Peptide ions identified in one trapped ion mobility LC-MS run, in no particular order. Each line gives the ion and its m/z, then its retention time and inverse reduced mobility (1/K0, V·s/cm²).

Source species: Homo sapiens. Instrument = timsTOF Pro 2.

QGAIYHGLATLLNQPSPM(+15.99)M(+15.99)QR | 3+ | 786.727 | 70.9 min | 0.952
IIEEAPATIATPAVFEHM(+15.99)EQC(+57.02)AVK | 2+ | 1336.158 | 73.1 min | 1.369
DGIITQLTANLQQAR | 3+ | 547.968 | 85.0 min | 0.857
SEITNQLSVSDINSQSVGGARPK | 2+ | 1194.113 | 59.5 min | 1.293
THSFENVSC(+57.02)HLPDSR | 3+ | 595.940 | 41.7 min | 0.891
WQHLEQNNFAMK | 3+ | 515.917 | 50.8 min | 0.810
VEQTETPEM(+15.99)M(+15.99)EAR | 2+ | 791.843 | 30.2 min | 1.010
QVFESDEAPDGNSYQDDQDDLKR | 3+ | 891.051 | 52.7 min | 1.003
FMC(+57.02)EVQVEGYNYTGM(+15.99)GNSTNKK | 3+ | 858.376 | 58.1 min | 1.056
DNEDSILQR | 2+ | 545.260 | 45.0 min | 0.896
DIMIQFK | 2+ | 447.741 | 66.6 min | 0.819
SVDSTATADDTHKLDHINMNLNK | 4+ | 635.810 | 51.8 min | 0.944
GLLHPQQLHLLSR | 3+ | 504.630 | 58.7 min | 0.852
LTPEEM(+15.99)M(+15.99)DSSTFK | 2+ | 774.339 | 41.4 min | 1.037
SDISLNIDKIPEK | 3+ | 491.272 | 60.1 min | 0.826
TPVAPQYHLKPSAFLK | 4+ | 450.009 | 58.6 min | 0.845
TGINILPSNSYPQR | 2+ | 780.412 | 64.1 min | 1.042
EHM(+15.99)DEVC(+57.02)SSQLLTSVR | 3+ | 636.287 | 55.9 min | 0.931
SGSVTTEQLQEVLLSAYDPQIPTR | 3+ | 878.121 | 95.8 min | 1.093
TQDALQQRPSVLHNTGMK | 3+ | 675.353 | 42.3 min | 0.922
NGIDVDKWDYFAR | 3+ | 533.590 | 72.6 min | 0.851
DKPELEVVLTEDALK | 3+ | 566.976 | 78.6 min | 0.889
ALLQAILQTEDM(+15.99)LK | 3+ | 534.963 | 91.1 min | 0.850
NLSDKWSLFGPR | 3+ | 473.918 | 69.0 min | 0.805
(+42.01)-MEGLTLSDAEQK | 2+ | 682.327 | 73.7 min | 1.032
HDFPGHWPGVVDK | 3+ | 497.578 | 54.1 min | 0.817
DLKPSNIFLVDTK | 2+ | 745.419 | 72.0 min | 1.056
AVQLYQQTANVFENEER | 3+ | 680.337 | 70.1 min | 0.976
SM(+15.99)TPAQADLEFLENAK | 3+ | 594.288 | 75.6 min | 0.909
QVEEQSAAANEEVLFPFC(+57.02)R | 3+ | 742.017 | 81.0 min | 1.004
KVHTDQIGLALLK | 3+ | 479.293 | 57.4 min | 0.835
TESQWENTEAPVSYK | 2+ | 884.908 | 54.7 min | 1.111
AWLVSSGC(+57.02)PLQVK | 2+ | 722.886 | 70.9 min | 1.052
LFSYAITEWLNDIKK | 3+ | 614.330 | 94.2 min | 0.911
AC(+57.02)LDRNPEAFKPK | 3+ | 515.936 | 35.5 min | 0.864
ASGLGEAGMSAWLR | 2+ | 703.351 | 73.6 min | 1.012
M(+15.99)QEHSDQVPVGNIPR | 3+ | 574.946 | 43.4 min | 0.946
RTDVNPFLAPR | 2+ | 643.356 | 51.6 min | 1.009
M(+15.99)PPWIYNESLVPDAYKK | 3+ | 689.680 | 74.6 min | 0.980
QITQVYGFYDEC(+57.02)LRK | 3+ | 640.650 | 64.5 min | 0.931
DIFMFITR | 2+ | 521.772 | 88.8 min | 0.871
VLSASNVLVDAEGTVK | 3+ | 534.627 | 73.4 min | 0.850
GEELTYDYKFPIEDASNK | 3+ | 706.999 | 69.0 min | 0.894
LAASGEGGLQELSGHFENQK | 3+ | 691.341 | 60.5 min | 0.977
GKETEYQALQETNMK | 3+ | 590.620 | 42.9 min | 0.877
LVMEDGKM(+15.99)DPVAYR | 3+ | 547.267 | 49.0 min | 0.861
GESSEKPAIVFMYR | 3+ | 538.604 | 60.7 min | 0.870